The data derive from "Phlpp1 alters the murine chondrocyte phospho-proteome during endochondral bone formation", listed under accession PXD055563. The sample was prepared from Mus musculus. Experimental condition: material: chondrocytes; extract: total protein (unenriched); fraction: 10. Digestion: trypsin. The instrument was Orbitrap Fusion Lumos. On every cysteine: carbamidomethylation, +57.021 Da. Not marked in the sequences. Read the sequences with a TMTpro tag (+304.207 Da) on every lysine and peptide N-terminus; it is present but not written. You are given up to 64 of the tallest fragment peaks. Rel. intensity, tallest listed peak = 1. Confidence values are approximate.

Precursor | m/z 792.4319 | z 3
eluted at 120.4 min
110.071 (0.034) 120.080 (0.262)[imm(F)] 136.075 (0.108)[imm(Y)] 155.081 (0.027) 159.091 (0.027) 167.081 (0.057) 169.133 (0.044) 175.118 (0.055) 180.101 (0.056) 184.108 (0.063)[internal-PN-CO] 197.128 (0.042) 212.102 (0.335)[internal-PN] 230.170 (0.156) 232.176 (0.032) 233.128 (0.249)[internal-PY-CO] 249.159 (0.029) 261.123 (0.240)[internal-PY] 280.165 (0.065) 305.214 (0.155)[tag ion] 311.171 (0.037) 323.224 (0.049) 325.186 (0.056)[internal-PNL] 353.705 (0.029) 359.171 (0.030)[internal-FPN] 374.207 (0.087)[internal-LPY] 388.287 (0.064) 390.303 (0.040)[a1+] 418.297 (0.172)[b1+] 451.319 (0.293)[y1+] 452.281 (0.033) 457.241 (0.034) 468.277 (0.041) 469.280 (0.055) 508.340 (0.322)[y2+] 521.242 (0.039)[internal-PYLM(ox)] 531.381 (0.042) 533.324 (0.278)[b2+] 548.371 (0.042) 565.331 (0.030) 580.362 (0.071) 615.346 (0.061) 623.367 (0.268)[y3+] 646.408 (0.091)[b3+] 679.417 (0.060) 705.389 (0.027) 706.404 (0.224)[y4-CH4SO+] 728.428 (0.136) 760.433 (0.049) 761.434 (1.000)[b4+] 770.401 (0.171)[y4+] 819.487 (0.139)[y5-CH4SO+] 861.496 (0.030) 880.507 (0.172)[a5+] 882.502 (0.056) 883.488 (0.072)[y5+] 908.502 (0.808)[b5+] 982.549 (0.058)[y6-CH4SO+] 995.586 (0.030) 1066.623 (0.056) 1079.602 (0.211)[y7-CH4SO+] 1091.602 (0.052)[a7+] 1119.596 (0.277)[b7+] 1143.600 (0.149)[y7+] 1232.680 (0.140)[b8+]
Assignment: LDLDFPNLPYLM(ox)DGK (high)
Modified residues: oxidation on M12; Molecular formula: C97[13C]14H173N19[15N]4O31S; Precursor error: -0.0 ppm; Measured neutral mass: 2374.274 Da